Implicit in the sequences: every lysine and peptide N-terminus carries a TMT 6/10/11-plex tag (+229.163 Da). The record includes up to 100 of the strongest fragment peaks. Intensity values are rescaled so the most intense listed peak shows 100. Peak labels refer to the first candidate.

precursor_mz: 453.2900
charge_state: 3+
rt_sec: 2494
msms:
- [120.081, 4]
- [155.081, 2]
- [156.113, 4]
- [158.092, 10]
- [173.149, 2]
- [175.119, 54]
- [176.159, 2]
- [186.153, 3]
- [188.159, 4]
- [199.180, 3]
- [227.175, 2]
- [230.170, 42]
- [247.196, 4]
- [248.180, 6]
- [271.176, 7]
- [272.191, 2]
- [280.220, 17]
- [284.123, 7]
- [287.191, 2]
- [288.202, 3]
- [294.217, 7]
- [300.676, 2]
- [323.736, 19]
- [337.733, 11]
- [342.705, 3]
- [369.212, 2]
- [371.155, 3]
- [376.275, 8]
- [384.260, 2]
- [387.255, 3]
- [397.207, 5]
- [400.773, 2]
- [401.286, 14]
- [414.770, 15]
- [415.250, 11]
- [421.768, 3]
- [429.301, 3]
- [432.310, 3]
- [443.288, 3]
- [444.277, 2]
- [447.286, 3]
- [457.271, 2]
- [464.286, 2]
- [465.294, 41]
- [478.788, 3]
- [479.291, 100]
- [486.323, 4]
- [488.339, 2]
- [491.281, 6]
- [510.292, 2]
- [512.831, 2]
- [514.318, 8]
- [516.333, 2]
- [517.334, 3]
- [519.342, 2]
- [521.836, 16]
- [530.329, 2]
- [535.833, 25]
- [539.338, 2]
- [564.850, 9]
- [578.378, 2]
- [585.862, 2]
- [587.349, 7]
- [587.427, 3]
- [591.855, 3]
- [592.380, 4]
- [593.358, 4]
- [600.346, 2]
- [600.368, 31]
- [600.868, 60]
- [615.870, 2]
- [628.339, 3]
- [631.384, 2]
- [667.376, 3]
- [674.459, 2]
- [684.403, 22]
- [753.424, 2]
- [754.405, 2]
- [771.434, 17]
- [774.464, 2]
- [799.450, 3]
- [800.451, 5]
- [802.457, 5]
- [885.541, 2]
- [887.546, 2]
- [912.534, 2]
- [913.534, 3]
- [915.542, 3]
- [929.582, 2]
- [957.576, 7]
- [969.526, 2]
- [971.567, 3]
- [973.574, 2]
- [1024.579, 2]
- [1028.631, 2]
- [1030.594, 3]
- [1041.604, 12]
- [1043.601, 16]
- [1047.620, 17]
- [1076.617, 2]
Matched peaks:
175.119: y(1)
288.202: y(2)
401.286: y(3)
530.329: y(4)
587.349: y(5)
684.403: y(6)
342.705: y(6)++
771.434: y(7)
587.427: b(1)
294.217: b(1)++
674.459: b(2)
337.733: b(2)++
414.770: b(4)++
957.576: b(5)
479.291: b(5)++
535.833: b(6)++
592.380: b(7)++
158.092: y(1)-NH3
271.176: y(2)-NH3
384.260: y(3)-NH3
667.376: y(6)-NH3
753.424: y(7)-H2O
754.405: y(7)-NH3
929.582: a(5)
447.286: precursor-H2O+++
155.081: int PG
199.180: int LL-CO
227.175: int LL
284.123: int PGE
371.155: int SPGE
397.207: int PGEL
510.292: int PGELL
230.170: cleaved tag
Plausible peptides:
1. KSPGELLR, 99%
Monoisotopic mass: 1356.8495 Da; Mass error: -1.0 ppm; Explained intensity: 49%; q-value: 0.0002; Order not fixed by the main ion series: none

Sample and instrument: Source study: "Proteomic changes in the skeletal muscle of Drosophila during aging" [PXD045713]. The sample was sourced from Drosophila melanogaster. The digest was prepared with trypsin. For these measurements the instrument was Orbitrap Fusion and fragmentation was done by HCD.